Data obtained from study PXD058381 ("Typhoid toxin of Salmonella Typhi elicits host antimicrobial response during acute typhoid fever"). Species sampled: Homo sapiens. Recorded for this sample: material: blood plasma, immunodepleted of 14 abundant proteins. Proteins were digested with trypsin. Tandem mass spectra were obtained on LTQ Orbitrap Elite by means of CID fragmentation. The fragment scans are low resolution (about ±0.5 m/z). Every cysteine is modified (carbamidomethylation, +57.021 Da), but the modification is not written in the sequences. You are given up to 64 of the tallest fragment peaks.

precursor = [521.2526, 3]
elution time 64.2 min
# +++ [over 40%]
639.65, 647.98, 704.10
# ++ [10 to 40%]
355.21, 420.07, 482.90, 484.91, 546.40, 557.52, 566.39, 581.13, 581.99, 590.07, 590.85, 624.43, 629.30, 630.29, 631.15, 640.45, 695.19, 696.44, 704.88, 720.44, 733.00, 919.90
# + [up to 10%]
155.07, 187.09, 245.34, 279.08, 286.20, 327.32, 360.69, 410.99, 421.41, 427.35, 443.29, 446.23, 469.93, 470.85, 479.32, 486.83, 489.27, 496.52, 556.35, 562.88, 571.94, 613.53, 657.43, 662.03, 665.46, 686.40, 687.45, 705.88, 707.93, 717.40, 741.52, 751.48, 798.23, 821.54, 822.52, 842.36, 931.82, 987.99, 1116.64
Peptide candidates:
1. PGLYYFTYHASSR (confidence 99%)
Modifications: none
Intensity explained: 37%
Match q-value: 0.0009
Protein's organism: Homo sapiens
Neutral mass: 1560.736 Da
Peaks accounted for:
420.07	y4
720.44	y6 +YH
360.69	y6²⁺
821.54	y7 +T
484.91	y8²⁺ +F
647.98	y10²⁺ +YY
704.10	y11²⁺ +L
733.00	y12²⁺ +G
155.07	b2 +PG
741.52	b6
842.36	b7 +T
571.94	b9²⁺ +YH
562.88	b9-H2O²⁺
557.52	y5 or y9-H2O²⁺
566.39	y9²⁺ or a5